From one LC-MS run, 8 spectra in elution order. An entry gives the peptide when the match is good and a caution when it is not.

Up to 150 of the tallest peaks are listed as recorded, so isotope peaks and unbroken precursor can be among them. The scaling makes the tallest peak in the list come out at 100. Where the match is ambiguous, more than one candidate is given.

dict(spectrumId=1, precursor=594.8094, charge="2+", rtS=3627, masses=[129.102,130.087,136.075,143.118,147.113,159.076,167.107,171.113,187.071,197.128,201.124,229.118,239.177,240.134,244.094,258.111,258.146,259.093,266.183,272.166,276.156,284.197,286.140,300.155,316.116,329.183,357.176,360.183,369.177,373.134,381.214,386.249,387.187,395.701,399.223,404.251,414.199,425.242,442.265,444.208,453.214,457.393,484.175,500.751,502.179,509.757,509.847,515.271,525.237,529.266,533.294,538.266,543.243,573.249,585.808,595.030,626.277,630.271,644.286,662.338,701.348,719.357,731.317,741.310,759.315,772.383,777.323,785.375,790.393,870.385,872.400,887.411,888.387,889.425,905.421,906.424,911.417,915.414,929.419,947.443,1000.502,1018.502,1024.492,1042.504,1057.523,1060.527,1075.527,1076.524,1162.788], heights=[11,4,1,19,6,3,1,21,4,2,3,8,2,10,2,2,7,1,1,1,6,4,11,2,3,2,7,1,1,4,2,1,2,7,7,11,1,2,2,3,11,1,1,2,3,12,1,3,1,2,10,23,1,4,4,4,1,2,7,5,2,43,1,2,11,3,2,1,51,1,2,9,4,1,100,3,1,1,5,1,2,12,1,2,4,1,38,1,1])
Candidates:
1) LGIDAGEEKEK (99%)
Calculated mass: 1187.6034 Da | From protein: Alcohol dehydrogenase 3, mitochondrial (ADH3, P07246) | Termini: one end was not made by the enzyme | Order not shown by the fragments: none
Identified fragments:
- y8, 905.421
- y7, 790.393
- y6, 719.357
- y10, 1075.527
- y10^2, 538.266
- b2, 171.113
- a2, 143.118
- y9^2, 509.757
- y9, 1018.502
- internal GID, 286.140
- y1-H2O, 129.102
- y3, 404.251
- y8^2, 453.214
- y4, 533.294
- y8-H2O, 887.411
- internal ID, 229.118
- internal GIDA, 357.176
- b4, 399.223
- y2-H2O, 258.146
- y7^2, 395.701
- y2, 276.156
- y1, 147.113
- y5, 662.338
- y10-H2O, 1057.523
- precursor-H2O^2, 585.808
- internal DA, 187.071
- b3, 284.197
- y8-NH3, 888.387
- internal DAGE, 373.134
- y1-NH3, 130.087
- internal GEE, 316.116
- y8 13C, 906.424
- y7-H2O, 772.383
- internal ID-CO, 201.124
- internal DA-CO, 159.076
- y8-H2O^2, 444.208
- y9-H2O^2, 500.751
- y6-H2O, 701.348
- y7-NH3^2, 387.187
- b10, 1042.504
- internal IDA, 300.155
- internal DAG, 244.094
- b4-H2O, 381.214
- y9-H2O, 1000.502
- y10-H2O^2, 529.266
- b8, 785.375
- b10-H2O, 1024.492
- y6^2, 360.183
- y10 13C, 1076.524
- internal EE, 259.093
- b3-H2O, 266.183

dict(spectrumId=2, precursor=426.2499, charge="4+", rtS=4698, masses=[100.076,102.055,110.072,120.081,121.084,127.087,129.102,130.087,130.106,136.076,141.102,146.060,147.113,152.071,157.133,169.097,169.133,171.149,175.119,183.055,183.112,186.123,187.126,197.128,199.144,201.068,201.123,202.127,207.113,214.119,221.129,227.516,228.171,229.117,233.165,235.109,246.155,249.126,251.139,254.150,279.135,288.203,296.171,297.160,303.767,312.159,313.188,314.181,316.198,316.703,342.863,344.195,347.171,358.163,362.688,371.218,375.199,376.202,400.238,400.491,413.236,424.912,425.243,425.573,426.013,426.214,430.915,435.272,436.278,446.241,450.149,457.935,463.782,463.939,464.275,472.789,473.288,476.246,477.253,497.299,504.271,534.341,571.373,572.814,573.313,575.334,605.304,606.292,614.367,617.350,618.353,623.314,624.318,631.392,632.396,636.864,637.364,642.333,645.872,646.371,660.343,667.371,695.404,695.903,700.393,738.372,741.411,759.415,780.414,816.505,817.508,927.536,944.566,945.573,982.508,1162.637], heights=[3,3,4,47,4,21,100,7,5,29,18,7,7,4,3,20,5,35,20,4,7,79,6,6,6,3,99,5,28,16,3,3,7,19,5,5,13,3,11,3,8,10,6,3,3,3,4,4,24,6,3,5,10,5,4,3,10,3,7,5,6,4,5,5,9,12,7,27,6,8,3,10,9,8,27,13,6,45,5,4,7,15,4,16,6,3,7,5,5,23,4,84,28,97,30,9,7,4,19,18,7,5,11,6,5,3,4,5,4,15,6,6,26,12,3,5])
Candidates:
1) NVVVKW[Dioxidation]QGKPVFIR (90%)
Calculated mass: 1700.9726 Da | From protein: Cytochrome b-c1 complex subunit Rieske, mitochondrial (RIP1, P08067) | Order not shown by the fragments: N1-V2, G8-K9
Identified fragments:
- y5, 631.392
- a2, 186.123
- F immonium, 120.081
- y5 13C, 632.396
- y8-NH3^2, 464.275
- y3, 435.272
- y8, 944.566
- y5^2, 316.198
- y1, 175.119
- y10^2, 645.872
- y10^2 13C, 646.371
- b2, 214.119
- y4, 534.341
- y7, 816.505
- y8^2, 472.789
- y8 13C, 945.573
- y11^2, 695.404
- y2, 288.203
- y11^3, 463.939
- internal VKW[Dioxidation], 446.241
- y10^3, 430.915
- a2 13C, 187.126
- y7 13C, 817.508
- y8-NH3, 927.536
- y8^2 13C, 473.288
- y11^2 13C, 695.903
- y5^2 13C, 316.703
- y3 13C, 436.278
- internal PVF, 344.195
- y5-NH3, 614.367
- y9, 1162.637
- F immonium 13C, 121.084
- internal QGK, 314.181
- b3, 313.188

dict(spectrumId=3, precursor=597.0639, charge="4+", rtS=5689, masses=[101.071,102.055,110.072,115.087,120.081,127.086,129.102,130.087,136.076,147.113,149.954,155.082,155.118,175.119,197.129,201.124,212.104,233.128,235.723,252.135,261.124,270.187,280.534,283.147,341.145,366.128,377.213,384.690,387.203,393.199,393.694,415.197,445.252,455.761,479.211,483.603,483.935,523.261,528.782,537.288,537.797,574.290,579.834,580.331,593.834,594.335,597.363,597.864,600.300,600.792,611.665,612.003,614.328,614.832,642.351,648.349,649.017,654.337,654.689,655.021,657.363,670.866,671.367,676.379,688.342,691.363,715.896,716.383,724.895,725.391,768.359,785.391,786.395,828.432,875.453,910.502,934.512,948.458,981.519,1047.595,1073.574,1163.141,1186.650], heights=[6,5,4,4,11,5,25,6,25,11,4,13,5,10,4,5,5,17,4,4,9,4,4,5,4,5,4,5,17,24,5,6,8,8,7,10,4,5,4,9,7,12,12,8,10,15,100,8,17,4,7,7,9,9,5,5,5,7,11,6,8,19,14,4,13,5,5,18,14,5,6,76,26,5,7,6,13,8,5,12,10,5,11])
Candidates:
1) KRPGK[Formyl]LSDYIPGPYPNEQAAR (75%)
2) KRPGKLS[Formyl]DYIPGPYPNEQAAR (5%)
3) none of these (20%)
Identified fragments under the best match:
- y7, 785.391
- y7 13C, 786.395
- Y immonium, 136.076
- y7^2, 393.199
- b12^2, 670.866
- internal PY-CO, 233.128
- y11^2, 600.300
- b12^2 13C, 671.367
- y6, 688.342
- internal PG, 155.082
- y5, 574.290
- b10, 1186.650
- b9, 1073.574
- b10^2, 593.834
- y1, 175.119
- b9^2, 537.288
- internal PY, 261.124
- b8^2, 455.761
- y8, 948.458
- y4, 445.252
- internal LSDY, 479.211
- Q immonium, 101.071
- internal PGPY, 415.197
- b8, 910.502
- y7-NH3, 768.359
- internal LS, 201.124
- b11^2, 642.351
- E immonium, 102.055
- y9^2, 523.261
- internal PN, 212.104
- internal SDY, 366.128
- internal PG-CO, 127.086
- y7-NH3^2, 384.690
- internal PNE, 341.145
- b9-NH3^2, 528.782
- internal PGP, 252.135

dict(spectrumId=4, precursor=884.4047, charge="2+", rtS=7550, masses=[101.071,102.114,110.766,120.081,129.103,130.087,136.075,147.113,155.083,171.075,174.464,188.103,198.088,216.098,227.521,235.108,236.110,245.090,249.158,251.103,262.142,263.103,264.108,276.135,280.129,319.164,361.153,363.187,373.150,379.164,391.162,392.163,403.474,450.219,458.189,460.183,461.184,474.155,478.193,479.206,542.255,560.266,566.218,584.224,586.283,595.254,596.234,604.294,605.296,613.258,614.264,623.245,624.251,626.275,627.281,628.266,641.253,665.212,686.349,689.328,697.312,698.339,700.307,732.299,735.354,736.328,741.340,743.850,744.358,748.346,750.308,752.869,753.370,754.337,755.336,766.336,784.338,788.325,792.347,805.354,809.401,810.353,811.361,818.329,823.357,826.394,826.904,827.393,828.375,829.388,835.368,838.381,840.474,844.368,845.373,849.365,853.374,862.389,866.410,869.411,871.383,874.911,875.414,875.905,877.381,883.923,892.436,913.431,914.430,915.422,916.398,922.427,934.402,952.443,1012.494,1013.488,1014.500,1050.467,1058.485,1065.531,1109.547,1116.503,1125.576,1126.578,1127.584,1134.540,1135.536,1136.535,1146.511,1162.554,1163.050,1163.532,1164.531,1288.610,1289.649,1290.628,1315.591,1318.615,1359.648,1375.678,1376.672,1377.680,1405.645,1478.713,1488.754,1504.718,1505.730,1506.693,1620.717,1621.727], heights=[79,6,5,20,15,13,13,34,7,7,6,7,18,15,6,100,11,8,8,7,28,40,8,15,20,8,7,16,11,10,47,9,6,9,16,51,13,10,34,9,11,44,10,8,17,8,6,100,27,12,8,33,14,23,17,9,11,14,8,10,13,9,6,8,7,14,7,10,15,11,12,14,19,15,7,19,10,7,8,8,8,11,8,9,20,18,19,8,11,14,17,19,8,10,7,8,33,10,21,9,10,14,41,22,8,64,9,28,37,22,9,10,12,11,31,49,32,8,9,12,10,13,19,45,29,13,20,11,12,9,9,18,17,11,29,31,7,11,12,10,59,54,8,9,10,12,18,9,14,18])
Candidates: unknown

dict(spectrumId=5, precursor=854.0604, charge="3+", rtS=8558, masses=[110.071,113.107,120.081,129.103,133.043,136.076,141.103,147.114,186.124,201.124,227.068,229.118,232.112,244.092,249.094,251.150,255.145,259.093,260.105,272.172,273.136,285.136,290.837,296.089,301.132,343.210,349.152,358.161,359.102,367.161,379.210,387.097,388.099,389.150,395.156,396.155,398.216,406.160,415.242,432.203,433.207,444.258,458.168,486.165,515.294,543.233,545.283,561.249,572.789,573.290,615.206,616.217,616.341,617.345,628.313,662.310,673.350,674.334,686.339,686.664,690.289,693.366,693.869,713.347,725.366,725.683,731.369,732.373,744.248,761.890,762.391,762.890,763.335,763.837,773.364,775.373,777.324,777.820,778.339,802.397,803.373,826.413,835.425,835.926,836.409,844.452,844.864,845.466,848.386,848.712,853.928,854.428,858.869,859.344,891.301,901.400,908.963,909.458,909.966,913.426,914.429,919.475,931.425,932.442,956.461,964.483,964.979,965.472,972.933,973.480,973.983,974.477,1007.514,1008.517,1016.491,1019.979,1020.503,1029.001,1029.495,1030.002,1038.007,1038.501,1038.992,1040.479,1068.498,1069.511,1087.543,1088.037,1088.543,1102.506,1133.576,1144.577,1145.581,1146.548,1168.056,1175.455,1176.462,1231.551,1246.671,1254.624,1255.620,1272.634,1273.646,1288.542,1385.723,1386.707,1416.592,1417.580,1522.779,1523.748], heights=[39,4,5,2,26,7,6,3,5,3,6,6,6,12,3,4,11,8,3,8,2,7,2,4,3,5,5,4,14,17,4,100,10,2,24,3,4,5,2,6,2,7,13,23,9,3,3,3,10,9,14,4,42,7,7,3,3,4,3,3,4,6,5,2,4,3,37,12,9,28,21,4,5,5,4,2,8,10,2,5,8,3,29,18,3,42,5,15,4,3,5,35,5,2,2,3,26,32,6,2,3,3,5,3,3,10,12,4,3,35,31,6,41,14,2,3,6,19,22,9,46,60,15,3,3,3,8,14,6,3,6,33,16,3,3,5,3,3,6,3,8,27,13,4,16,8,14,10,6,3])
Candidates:
1) [Glu->pyro-Glu]-EDC[Carbamidomethyl]VEEFFHLQHYLDTATAPR (75%)
2) none of these (25%)
Identified fragments:
- b3, 387.097
- y17^2 13C, 1038.501
- y17^2, 1038.007
- y6, 616.341
- y8, 844.452
- y9, 1007.514
- H immonium, 110.071
- y7, 731.369
- y16^2, 973.480
- y10, 1144.577
- y15^2 13C, 909.458
- y16^2 13C, 973.983
- y14^2, 835.425
- y13^2, 761.890
- y11, 1272.634
- C(cam) immonium, 133.043
- y15^2, 908.963
- b4, 486.165
- y17-H2O^2 13C, 1029.495
- y13^2 13C, 762.391
- y17-H2O^2, 1029.001
- y14^2 13C, 835.926
- y10 13C, 1145.581
- y12, 1385.723
- a3, 359.102
- y18^2 13C, 1088.037
- b5, 615.206
- b11, 1416.592
- y9 13C, 1008.517
- y11 13C, 1273.646
- a4, 458.168
- y16-H2O^2 13C, 964.979
- y7 13C, 732.373
- y2-NH3, 255.145
- y10^2, 572.789
- b12^2 13C, 777.820
- y16-H2O^2, 964.483
- b3 13C, 388.099
- y10^2 13C, 573.290
- y5, 515.294
- y17-H2O^2 13C2, 1030.002
- b6, 744.248
- y18^2, 1087.543
- y11-NH3, 1255.620
- y2, 272.172
- internal EE, 259.093
- b12^2, 777.324
- Y immonium, 136.076
- y11-NH3^2, 628.313
- y4, 444.258
- y6 13C, 617.345
- internal FH, 285.136
- y16^2 13C2, 974.477
- internal VE, 229.118
- internal C[Carbamidomethyl]V-CO, 232.112
- b2, 227.068
- y18^2 13C2, 1088.543
- y15^2 13C2, 909.966
- y12^2, 693.366
- internal FFH, 432.203
- y13, 1522.779
- F immonium, 120.081
- internal EEF, 406.160
- b9, 1175.455
- b13^2, 858.869
- y12^2 13C, 693.869
- y3, 343.210
- precursor-NH3^3, 848.386
- internal HL, 251.150
- b10, 1288.542
- internal HLQ, 379.210
- y16-H2O^2 13C2, 965.472
- y13^2 13C2, 762.890
- internal VEE, 358.161
- y18^3, 725.366
- internal VE-CO, 201.124
- b9 13C, 1176.462
- y14-H2O^2, 826.413
- b15^2, 972.933
- y11-H2O, 1254.624
- internal HY, 301.132
- internal EFFH, 561.249
- internal C[Carbamidomethyl]V, 260.105
- internal HY-CO, 273.136
- y7-H2O, 713.347
- internal FFH 13C, 433.207
- internal C[Carbamidomethyl]VE, 389.150

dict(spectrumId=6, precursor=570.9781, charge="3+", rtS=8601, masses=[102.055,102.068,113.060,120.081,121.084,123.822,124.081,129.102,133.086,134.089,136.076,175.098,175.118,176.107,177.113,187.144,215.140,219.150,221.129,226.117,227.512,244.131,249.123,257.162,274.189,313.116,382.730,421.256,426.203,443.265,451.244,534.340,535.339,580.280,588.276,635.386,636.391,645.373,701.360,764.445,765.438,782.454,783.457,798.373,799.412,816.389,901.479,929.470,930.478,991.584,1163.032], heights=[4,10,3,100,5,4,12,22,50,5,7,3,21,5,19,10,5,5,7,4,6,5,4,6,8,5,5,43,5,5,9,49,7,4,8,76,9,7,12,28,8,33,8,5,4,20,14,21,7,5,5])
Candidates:
1) LD[Dehydrated]KFTDGGLFTLFVR (30%)
2) LDKFTD[Dehydrated]GGLFTLFVR (30%)
3) LDKFT[Dehydrated]DGGLFTLFVR (25%)
4) none of these (15%)
From protein: Cytochrome b-c1 complex subunit 2, mitochondrial (QCR2, P07257)
Identified fragments under the best match:
- F immonium, 120.081
- y5, 635.386
- y4, 534.340
- y3, 421.256
- y6, 782.454
- y6-H2O, 764.445
- y1, 175.118
- b9, 929.470
- b8, 816.389
- a9, 901.479
- internal TL-CO, 187.144
- y5 13C, 636.391
- y6 13C, 783.457
- y2, 274.189
- y4 13C, 535.339
- b9 13C, 930.478
- internal FT-CO, 221.129
- y2-NH3, 257.162
- internal TL, 215.140
- b8-H2O, 798.373
- y6-H2O^2, 382.730
- F immonium 13C, 121.084
- internal D[Dehydrated]K, 226.117
- y14^2, 799.412
- internal FT, 249.123

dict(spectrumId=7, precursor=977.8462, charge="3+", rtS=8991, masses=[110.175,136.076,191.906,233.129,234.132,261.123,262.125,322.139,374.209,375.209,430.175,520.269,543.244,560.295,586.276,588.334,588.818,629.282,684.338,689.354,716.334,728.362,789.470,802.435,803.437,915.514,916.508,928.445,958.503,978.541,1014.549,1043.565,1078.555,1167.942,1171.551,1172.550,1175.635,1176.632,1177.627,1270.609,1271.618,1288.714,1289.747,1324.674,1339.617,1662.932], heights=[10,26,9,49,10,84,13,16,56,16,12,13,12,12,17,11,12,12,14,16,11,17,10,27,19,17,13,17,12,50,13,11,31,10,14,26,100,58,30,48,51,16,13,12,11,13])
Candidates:
1) NEWIK[Carbamidomethyl]AQEDVPYLLPYILEAEAAAK (35%)
2) none of these (65%)
Identified fragments:
- y11, 1175.635
- y11 13C, 1176.632
- internal PYL, 374.209
- b10 13C, 1271.618
- b10, 1270.609
- y11 13C2, 1177.627
- y8, 802.435
- Y immonium, 136.076
- y8 13C, 803.437
- y9, 915.514
- b5, 728.362
- b9^2, 586.276
- y7, 689.354
- internal PYL 13C, 375.209
- y12, 1288.714
- b9, 1171.551
- b11^2, 684.338
- b3, 430.175
- y6, 560.295

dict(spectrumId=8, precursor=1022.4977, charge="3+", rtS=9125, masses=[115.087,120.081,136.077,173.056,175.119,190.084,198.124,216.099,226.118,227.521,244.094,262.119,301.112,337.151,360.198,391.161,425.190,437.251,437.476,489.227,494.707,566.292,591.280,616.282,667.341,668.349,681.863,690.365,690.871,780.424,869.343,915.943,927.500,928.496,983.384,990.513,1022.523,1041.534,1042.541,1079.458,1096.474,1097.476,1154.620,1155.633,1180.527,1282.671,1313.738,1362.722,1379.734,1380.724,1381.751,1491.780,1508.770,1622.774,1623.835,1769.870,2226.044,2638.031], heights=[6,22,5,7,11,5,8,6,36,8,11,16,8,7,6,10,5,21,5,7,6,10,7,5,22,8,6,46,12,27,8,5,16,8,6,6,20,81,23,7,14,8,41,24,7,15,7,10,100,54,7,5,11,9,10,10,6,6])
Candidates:
1) DGQTNW[Trp->Kynurenin]YNITVFNEPQINFLTEYVR (85%)
2) none of these (15%)
Calculated mass: 3064.4567 Da | From protein: Single-stranded DNA-binding protein RIM1, mitochondrial (RIM1, P32445) | Order not shown by the fragments: D1-G2, T4-Y7, T10-V11, F12-N13, Y23-V24
Identified fragments:
- y11, 1379.734
- y8, 1041.534
- y11^2, 690.365
- y9, 1154.620
- internal PQ, 226.118
- y6, 780.424
- y9 13C, 1155.633
- y8 13C, 1042.541
- y5, 667.341
- F immonium, 120.081
- y3, 437.251
- y7, 927.500
- internal FN, 262.119
- y10, 1282.671
- b9, 1096.474
- y11^2 13C, 690.871
- y12, 1508.770
- y1, 175.119
- internal NE, 244.094
- y14, 1769.870
- internal FNE, 391.161
- y4, 566.292
- y11-NH3, 1362.722
- y7 13C, 928.496
- y5 13C, 668.349
- b9 13C, 1097.476
- b7, 869.343
- internal PQ-CO, 198.124
- b3, 301.112
- b2, 173.056
- b8, 983.384
- internal TN, 216.099
- y11-NH3^2, 681.863
- Y immonium, 136.077

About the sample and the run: The sample under study is from Saccharomyces cerevisiae. Mitochondria solubilised in digitonin for blue-native PAGE slices, or in Laemmli buffer for SDS-PAGE sections; in-gel tryptic digestion; nano-LC C18 reversed phase; Orbitrap Exploris 480, positive mode, data-dependent HCD MS/MS, label-free. Proteins were cut into peptides with trypsin. Note that the instrument was Orbitrap Exploris 480.